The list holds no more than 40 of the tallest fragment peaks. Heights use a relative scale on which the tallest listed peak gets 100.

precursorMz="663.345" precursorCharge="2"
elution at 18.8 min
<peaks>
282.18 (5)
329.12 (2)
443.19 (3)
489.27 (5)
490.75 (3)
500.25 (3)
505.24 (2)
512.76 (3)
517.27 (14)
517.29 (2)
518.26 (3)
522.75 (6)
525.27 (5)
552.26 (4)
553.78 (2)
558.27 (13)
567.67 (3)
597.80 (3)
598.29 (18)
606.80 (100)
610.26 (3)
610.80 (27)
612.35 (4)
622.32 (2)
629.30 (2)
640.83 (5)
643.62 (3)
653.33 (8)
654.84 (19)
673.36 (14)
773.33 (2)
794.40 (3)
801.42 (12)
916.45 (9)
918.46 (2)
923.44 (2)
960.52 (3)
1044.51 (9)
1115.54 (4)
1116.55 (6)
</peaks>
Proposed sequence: LPAQDQGVGEGVR - 0.99
Molecular formula: C55H92N18O20
Intensity explained: 74%
Backbone bonds with an ion: 7 of 12
Source protein: Elastase, neutrophil expressed (ELANE, G3MWP1)
Taxon: Bos taurus
Marked peaks: [(517.27, "y5+"), (673.36, "y7+"), (801.42, "y8+"), (916.45, "y9+"), (1044.51, "y10+"), (522.75, "y10++"), (1115.54, "y11+"), (558.27, "y11++"), (606.80, "y12++"), (282.18, "b3+"), (525.27, "b5+"), (653.33, "b6+"), (500.25, "y5-NH3+"), (597.80, "y12-H2O++"), (598.29, "y12-NH3++"), (654.84, "parent-NH3++"), (443.19, "internal AQDQ"), (1116.55, "y11+ iso1")]

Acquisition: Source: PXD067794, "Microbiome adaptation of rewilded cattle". Taxonomy: Bos taurus. The study examines the gut microbiome of a herd of rewilded cattle foraging on forest plants, grasses and seaweeds, using metagenomics, metaproteomics and plant DNA sequencing. Faecal samples from one collection period were analysed by metaproteomics to see which forages are digested and how microbial functions look. Recorded for this sample: material: feces; setting: rewilded free-ranging herd, forest and coastal foraging; extract: microbial cell protein, in-gel tryptic digest. The protein sample was treated with trypsin for digestion. Spectra were acquired on timsTOF Pro.